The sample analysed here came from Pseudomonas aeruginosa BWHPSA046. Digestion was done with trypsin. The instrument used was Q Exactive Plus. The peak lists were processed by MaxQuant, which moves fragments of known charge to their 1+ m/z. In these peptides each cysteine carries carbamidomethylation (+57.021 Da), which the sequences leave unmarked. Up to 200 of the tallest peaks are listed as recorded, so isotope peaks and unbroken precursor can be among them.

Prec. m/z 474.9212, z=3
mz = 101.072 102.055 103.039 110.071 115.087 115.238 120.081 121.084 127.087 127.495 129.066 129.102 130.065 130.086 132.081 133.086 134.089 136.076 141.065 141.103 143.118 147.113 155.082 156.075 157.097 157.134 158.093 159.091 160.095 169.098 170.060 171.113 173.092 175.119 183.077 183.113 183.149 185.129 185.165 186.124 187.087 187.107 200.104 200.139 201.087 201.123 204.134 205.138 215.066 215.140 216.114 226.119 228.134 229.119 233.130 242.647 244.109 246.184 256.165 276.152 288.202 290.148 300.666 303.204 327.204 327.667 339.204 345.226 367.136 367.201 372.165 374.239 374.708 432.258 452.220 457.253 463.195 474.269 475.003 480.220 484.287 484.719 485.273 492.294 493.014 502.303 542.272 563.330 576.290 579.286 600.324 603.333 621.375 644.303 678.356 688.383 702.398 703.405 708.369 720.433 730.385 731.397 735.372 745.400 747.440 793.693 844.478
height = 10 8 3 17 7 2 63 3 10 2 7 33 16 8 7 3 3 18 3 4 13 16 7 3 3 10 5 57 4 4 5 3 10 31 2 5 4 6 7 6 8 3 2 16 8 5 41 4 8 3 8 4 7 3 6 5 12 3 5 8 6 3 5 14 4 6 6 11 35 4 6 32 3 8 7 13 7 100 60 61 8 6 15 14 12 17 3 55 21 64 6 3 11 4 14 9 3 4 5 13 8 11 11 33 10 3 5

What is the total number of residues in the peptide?
Its length is 13 residues.

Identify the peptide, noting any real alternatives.
1. DNHLVVGWQAVGK | 0.99

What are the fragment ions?
579.286: b(5), 480.220: b(4), 159.091: Imm-W, 204.134: y(2), 367.136: b(3), 129.102: y(1)-H2O, 745.400: y(7), 374.239: y(4), 502.303: y(5), 110.071: Imm-H, 147.113: y(1), 485.273: y(5)-NH3, 678.356: b(6), 303.204: y(3), 143.118: int(AV-CO), 244.109: int(GW), 735.372: b(7), 101.072: Imm-Q, 688.383: y(6), 216.114: int(GW-CO), 130.086: y(1)-NH3, 228.134: int(AVG), 463.195: b(4)-NH3, 372.165: int(GWQ), 186.124: y(2)-H2O, 256.165: int(VVG), 205.138: y(2) M+1, 160.095: Imm-W M+1, 290.148: b(5)++, 171.113: int(AV), 187.107: y(2)-NH3, 157.097: int(VG), 200.104: int(QA)

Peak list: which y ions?
y1, y2, y3, y4, y5, y6 and y7.

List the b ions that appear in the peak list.
b3, b4, b5, b6 and b7.